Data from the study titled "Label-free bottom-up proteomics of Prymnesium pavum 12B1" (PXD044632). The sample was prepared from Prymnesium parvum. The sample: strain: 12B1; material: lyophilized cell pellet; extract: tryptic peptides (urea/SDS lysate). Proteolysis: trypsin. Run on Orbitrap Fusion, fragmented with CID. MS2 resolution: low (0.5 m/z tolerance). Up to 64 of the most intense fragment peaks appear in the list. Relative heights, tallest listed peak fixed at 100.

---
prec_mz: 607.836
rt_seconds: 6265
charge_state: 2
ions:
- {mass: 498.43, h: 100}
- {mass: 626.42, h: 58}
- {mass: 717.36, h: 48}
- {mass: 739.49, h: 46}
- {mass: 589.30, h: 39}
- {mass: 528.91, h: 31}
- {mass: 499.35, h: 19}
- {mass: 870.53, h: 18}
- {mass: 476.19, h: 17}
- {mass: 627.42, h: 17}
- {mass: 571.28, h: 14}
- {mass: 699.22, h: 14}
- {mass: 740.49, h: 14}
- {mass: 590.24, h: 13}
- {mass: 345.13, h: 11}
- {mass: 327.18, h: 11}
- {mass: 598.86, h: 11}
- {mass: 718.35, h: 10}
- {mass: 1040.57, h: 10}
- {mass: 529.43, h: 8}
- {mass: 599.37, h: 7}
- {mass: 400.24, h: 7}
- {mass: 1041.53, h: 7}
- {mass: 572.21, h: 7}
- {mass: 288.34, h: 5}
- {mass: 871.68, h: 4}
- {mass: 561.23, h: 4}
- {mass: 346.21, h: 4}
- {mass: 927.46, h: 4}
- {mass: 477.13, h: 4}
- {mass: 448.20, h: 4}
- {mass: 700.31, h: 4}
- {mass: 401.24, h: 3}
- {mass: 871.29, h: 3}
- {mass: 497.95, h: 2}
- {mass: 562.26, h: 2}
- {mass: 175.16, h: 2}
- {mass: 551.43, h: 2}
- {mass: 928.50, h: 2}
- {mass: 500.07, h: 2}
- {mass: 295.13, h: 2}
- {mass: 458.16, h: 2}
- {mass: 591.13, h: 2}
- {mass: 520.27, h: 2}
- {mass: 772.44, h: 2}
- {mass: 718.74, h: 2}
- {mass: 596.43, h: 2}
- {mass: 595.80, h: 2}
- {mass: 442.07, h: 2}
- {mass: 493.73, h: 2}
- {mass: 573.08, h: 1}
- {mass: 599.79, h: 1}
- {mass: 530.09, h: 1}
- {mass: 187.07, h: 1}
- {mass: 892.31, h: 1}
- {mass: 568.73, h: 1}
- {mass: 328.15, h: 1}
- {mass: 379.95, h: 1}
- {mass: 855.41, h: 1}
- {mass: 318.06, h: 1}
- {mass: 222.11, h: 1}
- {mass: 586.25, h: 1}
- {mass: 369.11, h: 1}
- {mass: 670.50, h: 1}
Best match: ASWMLQPLLR
Probability correct: 99%
Next best: -
PTMs: none; Elemental formula: C56H91N15O13S; Bond coverage: 7 of 9; Source protein: Uncharacterized protein (AB1Y20_000979, A0AB34KA42); Protein positions: 142-151; Observed mass: 1213.657 Da
Matched peaks:
498.43  y4
626.42  y5
717.36  b6
739.49  y6
589.30  b5
528.91  y8^2
499.35  y4 iso1
870.53  y7
476.19  b4
627.42  y5 iso1
571.28  b5-H2O
699.22  b6-H2O
740.49  y6 iso1
590.24  b5 iso1
345.13  b3
327.18  b3-H2O
598.86  parent-H2O^2
718.35  b6 iso1
1040.57  b9
1041.53  b9 iso1
572.21  b5-H2O iso1
288.34  y2
561.23  a5
927.46  b8
477.13  b4 iso1
448.20  a4
175.16  y1
928.50  b8 iso1